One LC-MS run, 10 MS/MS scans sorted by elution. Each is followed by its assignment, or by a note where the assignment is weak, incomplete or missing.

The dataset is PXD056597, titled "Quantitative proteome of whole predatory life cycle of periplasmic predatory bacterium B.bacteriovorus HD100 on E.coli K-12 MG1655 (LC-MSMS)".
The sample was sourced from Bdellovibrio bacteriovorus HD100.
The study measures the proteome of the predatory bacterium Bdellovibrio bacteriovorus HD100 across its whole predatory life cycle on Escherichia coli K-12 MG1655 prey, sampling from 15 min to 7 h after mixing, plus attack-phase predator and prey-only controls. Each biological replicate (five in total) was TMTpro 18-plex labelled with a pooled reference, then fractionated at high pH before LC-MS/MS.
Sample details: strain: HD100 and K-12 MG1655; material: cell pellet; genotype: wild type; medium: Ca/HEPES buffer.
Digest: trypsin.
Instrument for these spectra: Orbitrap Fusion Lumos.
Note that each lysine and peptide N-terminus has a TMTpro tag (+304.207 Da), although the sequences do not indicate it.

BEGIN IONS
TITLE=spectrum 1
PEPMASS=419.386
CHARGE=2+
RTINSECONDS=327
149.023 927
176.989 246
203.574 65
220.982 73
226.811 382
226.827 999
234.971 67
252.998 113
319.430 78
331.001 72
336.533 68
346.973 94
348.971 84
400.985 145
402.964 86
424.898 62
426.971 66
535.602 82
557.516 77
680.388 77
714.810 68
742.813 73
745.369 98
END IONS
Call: none found

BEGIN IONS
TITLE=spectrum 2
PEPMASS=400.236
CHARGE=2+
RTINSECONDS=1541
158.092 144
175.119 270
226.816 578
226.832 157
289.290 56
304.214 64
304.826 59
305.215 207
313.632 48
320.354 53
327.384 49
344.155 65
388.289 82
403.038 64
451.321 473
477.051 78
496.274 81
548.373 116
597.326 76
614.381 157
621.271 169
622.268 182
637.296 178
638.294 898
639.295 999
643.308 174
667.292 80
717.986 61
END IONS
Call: no peptide assigned

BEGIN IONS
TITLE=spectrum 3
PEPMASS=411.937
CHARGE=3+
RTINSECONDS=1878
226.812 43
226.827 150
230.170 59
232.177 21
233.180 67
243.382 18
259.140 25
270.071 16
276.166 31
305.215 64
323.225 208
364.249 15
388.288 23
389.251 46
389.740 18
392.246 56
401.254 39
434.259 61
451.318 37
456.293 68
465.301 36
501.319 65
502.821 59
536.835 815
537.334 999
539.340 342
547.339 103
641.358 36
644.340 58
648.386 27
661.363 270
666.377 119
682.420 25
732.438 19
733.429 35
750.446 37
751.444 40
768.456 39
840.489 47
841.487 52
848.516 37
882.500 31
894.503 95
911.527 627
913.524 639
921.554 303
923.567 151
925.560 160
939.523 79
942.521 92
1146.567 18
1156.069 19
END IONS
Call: unknown

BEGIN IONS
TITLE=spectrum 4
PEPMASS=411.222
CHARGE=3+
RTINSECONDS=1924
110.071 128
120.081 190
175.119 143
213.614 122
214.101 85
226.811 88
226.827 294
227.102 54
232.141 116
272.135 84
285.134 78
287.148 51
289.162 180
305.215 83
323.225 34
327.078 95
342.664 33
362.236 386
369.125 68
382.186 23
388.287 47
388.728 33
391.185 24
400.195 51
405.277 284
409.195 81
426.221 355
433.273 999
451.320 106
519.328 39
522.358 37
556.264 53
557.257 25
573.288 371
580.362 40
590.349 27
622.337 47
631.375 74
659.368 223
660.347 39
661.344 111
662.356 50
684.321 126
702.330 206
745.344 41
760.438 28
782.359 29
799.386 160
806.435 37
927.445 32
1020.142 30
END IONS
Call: unknown

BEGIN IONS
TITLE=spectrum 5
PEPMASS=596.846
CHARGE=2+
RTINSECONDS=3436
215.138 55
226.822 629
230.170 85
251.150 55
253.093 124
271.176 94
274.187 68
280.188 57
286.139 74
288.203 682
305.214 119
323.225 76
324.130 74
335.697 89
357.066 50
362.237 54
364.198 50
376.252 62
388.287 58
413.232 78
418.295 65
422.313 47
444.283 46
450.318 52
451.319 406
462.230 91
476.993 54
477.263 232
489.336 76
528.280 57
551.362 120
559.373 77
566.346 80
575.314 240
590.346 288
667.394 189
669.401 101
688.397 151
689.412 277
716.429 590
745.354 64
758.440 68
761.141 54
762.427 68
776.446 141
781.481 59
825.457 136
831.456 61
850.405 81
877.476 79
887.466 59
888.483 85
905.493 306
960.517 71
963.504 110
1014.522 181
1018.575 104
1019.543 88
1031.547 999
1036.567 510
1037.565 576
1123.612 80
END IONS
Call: GDLVSEIR
Certainty: 95%
Molecular formula: C45[13C]7H90N12[15N]2O17; Backbone bonds with an ion: 7 of 7; Protein match: Putative secreted protein (Bd0323, Q6MQX9); Residues the ladder does not order: none
Fragment ions: 288.203 (y2 +IR), 716.429 (y6), 831.456 (y7 +D), 362.237 (b1 +G), 477.263 (b2 +D), 590.346 (b3 +L), 689.412 (b4 +V), 776.446 (b5 +S), 905.493 (b6 +E), 1018.575 (b7 +I), 271.176 (y2-NH3), 758.440 (b5-H2O), 305.214 (tag ion)

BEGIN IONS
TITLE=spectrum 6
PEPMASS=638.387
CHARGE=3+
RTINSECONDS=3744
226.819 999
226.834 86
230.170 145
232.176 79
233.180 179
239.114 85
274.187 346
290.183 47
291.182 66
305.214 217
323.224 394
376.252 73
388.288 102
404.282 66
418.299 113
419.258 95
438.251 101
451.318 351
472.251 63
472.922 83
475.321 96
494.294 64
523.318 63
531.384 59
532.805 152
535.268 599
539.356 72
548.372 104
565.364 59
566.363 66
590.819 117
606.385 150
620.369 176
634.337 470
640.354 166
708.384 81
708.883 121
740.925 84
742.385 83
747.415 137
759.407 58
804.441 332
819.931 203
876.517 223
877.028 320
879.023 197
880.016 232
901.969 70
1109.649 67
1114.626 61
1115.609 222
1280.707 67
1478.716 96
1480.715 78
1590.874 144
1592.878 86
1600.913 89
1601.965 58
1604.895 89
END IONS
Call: none found

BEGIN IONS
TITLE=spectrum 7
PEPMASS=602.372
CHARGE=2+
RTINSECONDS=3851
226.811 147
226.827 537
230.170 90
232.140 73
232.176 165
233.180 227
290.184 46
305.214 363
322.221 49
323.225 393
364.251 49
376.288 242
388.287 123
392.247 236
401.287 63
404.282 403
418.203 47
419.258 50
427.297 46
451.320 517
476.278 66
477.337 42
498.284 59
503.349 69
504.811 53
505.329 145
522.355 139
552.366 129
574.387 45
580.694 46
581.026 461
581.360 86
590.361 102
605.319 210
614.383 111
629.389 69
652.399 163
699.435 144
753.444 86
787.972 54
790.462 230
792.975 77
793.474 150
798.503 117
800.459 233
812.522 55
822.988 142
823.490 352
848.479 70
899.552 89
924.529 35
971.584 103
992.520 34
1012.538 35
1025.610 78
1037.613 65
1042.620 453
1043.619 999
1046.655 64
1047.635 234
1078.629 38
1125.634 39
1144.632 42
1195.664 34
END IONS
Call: unidentified

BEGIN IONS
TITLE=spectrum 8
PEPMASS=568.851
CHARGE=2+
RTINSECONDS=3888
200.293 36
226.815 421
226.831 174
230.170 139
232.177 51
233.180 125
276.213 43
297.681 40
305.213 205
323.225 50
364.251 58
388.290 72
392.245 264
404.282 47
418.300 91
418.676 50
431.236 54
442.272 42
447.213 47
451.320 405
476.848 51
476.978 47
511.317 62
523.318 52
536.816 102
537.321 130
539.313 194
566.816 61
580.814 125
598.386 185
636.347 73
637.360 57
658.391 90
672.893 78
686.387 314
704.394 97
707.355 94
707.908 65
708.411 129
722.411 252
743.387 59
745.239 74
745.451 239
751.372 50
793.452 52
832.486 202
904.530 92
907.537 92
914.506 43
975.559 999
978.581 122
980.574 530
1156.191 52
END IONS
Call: not identified

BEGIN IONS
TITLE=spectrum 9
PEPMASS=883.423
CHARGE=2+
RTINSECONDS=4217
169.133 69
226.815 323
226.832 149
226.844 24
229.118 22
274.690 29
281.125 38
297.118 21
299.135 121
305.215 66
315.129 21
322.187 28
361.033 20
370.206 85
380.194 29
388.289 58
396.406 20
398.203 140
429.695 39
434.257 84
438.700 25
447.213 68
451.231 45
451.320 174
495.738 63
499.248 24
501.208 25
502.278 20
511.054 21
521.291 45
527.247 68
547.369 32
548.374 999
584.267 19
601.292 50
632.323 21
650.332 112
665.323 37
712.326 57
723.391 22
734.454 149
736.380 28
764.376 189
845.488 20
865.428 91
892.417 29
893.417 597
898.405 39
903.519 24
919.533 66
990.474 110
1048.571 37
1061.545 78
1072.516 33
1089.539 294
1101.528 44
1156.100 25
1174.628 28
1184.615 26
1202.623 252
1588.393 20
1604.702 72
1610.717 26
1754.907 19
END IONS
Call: MNDISTAYDEFR
Certainty: 35%
Fragment ions: 322.187 (y2 +FR), 451.231 (y3 +E), 1101.528 (y9), 665.323 (b3 +MND), 865.428 (b5 +IS), 305.215 (tag ion)
Likely interfering peptide: ESENEPVIPSNVEGQWPK (3+, m/z 883.14): 451.320 (y1), 521.291 (b2), 548.374 (y2), 650.332 (b3), 734.454 (y3), 764.376 (b4), 893.417 (b5), 919.533 (y5), 990.474 (b6), 1048.571 (y6), 1089.539 (b7), 1202.623 (b8)

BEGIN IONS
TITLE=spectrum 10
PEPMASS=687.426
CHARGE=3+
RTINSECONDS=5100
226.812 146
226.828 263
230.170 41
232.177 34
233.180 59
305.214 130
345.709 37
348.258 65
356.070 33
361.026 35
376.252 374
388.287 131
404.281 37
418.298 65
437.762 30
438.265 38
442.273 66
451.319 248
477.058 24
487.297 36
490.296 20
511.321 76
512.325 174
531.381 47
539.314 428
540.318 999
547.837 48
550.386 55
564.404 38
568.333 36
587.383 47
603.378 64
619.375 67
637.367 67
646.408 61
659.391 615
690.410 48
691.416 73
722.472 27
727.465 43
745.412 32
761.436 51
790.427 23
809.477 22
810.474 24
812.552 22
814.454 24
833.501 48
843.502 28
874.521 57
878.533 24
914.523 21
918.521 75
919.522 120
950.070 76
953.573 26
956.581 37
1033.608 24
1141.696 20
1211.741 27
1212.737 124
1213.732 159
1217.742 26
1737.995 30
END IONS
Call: not identified